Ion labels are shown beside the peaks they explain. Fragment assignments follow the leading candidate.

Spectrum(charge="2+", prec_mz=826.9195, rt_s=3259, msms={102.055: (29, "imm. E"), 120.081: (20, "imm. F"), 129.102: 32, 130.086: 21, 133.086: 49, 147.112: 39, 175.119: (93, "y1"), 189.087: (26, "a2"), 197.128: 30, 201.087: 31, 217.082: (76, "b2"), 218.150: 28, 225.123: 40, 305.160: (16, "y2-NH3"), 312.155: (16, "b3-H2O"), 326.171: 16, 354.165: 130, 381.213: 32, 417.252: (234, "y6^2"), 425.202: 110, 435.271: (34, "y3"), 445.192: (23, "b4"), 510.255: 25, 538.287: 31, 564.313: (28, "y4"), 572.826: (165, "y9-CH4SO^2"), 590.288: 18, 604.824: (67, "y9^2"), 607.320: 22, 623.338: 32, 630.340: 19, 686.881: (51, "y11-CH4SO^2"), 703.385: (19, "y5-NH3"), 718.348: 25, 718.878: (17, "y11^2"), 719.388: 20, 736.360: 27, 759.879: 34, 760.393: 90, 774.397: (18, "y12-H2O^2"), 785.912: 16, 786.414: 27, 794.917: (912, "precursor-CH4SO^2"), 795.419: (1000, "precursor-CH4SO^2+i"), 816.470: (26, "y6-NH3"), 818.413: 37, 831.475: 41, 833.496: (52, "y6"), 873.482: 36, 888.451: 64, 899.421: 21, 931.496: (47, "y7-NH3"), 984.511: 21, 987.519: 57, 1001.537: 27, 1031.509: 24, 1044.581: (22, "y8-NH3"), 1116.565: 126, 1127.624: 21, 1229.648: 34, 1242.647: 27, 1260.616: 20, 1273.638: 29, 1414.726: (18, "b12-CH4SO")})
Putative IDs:
* SELDM[+15.9949]LDIREIFR | 0.99
Elemental formula: C71H117N19O24S
Precursor error: +0.3 ppm
Share of listed intensity explained: 66%
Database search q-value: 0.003
From protein: Annexin A6 (ANXA6, P08133)
Location: 282-294
Species: Homo sapiens
Order not fixed by the main ion series: S1-E2, L3-D4, M5-D7, I8-R9, I11-F12

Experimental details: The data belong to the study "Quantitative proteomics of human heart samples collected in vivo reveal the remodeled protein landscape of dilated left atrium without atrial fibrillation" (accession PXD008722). The sample analysed here came from Homo sapiens. Experimental condition: material: right atrium biopsy; clinical group: mitral valve regurgitation; fraction: 11. The enzyme used for digestion was trypsin. The spectra come from Q Exactive, and fragmentation was by HCD.